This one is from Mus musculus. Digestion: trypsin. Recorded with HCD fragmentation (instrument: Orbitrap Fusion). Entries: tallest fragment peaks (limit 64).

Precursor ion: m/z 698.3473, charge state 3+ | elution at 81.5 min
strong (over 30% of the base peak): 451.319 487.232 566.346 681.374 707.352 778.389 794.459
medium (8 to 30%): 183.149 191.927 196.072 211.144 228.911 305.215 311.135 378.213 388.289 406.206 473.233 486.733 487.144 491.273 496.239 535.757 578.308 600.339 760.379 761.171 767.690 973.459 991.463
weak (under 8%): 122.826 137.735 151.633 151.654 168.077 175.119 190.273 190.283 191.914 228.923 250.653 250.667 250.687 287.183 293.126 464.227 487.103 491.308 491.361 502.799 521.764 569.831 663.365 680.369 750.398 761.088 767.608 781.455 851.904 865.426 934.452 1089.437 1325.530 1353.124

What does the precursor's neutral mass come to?
Result 2092.020 Da; calc: (m/z − 1.00728) × 3.

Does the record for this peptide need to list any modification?
The answer is yes: a TMTpro tag on the N-terminus, phosphorylation on S7 and a TMTpro tag on K14.

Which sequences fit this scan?
(+304.21)-ADSEASS(+79.97)GPLLDDK(+304.21)
Estimated probability: 95%
Alternative assignments: (+304.21)-ADSEAS(+79.97)SGPLLDDK(+304.21) (5%)
Localization is not certain.

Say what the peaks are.
internal-PL-CO (183.149); internal-PL (211.144); whole tag (305.215); y1 (451.319); b2 (491.273); y6(2+) (502.799); y2 (566.346); b3 (578.308); y3-H2O (663.365); y3 (681.374); b4 (707.352); a5 (750.398); b5-H2O (760.379); b5 (778.389); y4 (794.459); b6 (865.426); b7-H3PO4 (934.452); b8-H3PO4 (991.463); b8 (1089.437)

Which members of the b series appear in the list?
b2, b3, b4, b5, b6 and b8.

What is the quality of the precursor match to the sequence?
Taking 698.3480 as the calculated m/z, the error equals -1.0 ppm.

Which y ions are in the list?
y1, y2, y3, y4 and y6.

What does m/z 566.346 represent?
m/z 566.346, ion y2, the last 2 residues (DK), charge 1+.